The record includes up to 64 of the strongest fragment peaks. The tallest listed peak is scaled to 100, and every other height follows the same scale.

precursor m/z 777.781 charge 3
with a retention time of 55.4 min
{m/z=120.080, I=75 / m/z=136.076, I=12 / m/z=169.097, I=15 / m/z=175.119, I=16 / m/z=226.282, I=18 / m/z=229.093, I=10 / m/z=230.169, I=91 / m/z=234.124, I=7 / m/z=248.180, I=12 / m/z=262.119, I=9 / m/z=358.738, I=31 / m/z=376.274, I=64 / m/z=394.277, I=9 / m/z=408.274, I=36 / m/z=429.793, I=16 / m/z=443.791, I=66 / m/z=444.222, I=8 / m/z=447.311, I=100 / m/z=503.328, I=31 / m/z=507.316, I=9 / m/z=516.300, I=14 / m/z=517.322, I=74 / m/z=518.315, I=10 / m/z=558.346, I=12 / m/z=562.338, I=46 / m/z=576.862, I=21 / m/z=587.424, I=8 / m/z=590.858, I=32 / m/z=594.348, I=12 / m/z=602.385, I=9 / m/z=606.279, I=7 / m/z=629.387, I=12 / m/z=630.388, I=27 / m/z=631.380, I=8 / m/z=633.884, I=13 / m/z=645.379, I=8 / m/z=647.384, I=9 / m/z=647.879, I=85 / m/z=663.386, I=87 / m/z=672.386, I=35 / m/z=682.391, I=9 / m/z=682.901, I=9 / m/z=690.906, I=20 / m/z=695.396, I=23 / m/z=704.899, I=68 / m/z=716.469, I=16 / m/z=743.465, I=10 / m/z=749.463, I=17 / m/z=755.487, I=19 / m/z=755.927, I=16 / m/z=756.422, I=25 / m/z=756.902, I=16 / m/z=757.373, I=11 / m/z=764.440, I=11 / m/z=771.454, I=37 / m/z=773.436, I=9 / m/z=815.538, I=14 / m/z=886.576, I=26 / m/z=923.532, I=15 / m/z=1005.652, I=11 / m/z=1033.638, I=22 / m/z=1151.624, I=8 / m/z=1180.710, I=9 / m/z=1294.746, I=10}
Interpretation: [+229.1629]-K[+229.1629]EVAFFNNFLTDAK[+229.1629]
Confidence in the match: 99%
Modifications: a TMT 6/10/11-plex tag on the N-terminus, a TMT 6/10/11-plex tag on K1 and a TMT 6/10/11-plex tag on K14
Calculated mass: 2330.3243 Da
Backbone bonds with an ion: 12 of 13
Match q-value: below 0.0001
Taxon: Homo sapiens
Measured neutral mass: 2330.321 Da
Order taken from the database: F9-L10
What each peak is:
447.311,y2
230.169,tag ion
663.386,y4
647.879,b7^2+
120.080,Imm-F
517.322,b5^2+
704.899,b8^2+
443.791,b4^2+
376.274,y1
562.338,y3
408.274,b3^2+
590.858,b6^2+
358.738,b2^2+
886.576,b4
1033.638,b5
716.469,b2
923.532,y6
815.538,b3
1005.652,a5
229.093,int(NN)
1294.746,b7
262.119,int(FN)
1180.710,b6
587.424,b1
645.379,y4-H2O
1151.624,y8
234.124,int(FN-CO)

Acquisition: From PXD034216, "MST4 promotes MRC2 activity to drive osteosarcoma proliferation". Biological source: Homo sapiens. Conditions of this sample: strain: SaOS-2; material: osteosarcoma cells; tmt mix: MST4 overexpression and empty vector control, three replicates each. The digestion used trypsin. Note that the data were acquired on Orbitrap Fusion with HCD fragmentation.